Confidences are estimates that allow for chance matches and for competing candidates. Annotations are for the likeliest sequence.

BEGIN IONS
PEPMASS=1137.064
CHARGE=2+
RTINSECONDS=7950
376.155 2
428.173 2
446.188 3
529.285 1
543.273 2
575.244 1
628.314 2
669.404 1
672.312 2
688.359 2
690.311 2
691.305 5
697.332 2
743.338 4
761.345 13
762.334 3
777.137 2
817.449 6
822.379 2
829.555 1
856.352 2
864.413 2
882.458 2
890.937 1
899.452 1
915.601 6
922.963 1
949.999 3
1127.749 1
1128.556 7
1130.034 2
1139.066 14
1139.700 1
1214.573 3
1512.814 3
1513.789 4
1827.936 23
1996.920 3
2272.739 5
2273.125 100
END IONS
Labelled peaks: y7 817.449, y13 1512.814, y16 1827.936, y17(2+) 949.999, b5 446.188, b7 690.311, b8 761.345, b12 1214.573, b5-18 428.173, b7-18 672.312, b8-18 743.338, precursor-17(2+) 1128.556, precursor 2273.125
Best hit: DTGTAPFAPNLEEINNILESK
Reliability: 90%
PTMs: none; Calculated monoisotopic mass: 2272.1223 Da; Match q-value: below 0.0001; From protein: Cordon-bleu protein-like 1 (COBLL1, Q53SF7); Measured neutral mass: 2272.113 Da; Order not shown by the fragments: D1-T4, P6-F7, P9-E12, E13-I14, N15-K21

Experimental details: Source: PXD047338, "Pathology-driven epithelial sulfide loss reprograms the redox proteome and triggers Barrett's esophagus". The biological source of the sample is Homo sapiens. The sample: material: esophageal biopsy. Digestion: trypsin. Instrument of acquisition: timsTOF Pro 2.